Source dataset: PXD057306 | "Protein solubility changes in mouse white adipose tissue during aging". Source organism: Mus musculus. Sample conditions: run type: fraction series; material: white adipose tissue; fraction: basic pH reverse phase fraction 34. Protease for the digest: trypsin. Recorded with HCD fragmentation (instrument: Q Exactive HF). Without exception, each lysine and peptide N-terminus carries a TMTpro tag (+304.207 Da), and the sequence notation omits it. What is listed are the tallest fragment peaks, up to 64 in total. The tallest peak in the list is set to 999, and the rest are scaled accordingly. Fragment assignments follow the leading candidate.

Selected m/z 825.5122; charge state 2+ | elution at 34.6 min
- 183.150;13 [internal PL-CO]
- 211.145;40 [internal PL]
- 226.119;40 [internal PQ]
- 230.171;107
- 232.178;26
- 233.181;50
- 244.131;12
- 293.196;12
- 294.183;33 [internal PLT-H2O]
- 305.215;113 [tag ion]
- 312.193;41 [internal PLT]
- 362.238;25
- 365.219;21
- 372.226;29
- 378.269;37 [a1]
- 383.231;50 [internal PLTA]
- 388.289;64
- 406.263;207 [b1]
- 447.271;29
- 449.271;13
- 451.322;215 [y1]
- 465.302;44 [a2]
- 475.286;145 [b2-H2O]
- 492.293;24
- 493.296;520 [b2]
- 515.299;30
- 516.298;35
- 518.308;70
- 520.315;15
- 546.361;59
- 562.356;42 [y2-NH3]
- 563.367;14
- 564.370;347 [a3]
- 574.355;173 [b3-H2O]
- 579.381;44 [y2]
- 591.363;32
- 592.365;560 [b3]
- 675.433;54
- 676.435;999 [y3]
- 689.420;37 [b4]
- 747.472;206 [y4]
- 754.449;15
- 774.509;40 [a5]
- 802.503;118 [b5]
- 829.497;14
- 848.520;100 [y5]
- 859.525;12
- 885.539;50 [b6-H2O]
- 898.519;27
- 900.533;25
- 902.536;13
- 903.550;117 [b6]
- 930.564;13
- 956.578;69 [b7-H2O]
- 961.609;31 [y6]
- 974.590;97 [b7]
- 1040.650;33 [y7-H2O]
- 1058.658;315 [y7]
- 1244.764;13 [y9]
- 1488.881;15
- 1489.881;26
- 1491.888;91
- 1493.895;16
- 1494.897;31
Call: TSVPLTAPQK (very high)
Modified residues: only the fixed ones; Formula: C62[13C]14H130N14[15N]4O21; Theoretical neutral mass: 1649.0009 Da; Bond coverage: 9 of 9; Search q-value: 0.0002; Protein: Ganglioside GM2 activator (Gm2a, Q60648)